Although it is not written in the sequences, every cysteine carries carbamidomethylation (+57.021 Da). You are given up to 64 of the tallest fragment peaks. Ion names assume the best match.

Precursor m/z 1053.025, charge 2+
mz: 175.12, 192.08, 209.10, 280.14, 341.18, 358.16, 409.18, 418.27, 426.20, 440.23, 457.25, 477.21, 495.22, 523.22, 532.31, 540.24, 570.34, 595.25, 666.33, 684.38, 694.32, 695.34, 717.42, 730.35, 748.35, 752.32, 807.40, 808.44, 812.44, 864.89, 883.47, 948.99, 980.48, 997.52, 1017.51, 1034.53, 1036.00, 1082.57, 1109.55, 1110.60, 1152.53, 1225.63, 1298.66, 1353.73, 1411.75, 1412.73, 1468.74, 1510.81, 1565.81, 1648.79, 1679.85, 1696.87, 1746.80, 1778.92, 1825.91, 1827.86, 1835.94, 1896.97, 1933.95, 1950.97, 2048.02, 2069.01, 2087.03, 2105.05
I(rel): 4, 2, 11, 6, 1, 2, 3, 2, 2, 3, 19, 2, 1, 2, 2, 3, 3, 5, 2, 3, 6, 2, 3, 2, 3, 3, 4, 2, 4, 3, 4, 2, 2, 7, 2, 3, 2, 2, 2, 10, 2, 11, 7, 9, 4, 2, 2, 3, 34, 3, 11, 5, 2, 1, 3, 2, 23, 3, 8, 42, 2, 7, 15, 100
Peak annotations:
209.10	b2
280.14	b3
409.18	b4
595.25	b6
694.32	b7
717.42	y7
730.35	b14^2
807.40	b8
864.89	b17-18^2
948.99	y18^2
1017.51	y19^2
1082.57	y10
1152.53	b11
1298.66	y12
1411.75	y13
1510.81	y14
1679.85	y16-17
1696.87	y16
1746.80	b17
1825.91	y17
1827.86	b18-18
1896.97	y18
2105.05	prec
Top hit: AHAEGEVISEEHVAEGTVLK
Match probability: 0.99
Modified residues: none
Bonds covered: 12 of 19
Protein: GTPase HflX (hflX, A0ABY3YWY9)
Residues: 458-477
Precursor neutral mass: 2104.035 Da
Residues the ladder does not order: G5-E6, S9-E10, H12-V13, E15-T17, V18-K20

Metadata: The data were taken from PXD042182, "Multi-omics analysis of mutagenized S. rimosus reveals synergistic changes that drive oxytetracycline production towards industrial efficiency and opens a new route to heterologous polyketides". The biological source of the sample is Streptomyces rimosus subsp. rimosus. Conditions of this sample: material: cells. Digest: trypsin. Tandem mass spectra were obtained on Q Exactive HF. Fragment peaks have been charge-reduced to 1+ wherever their charge could be determined.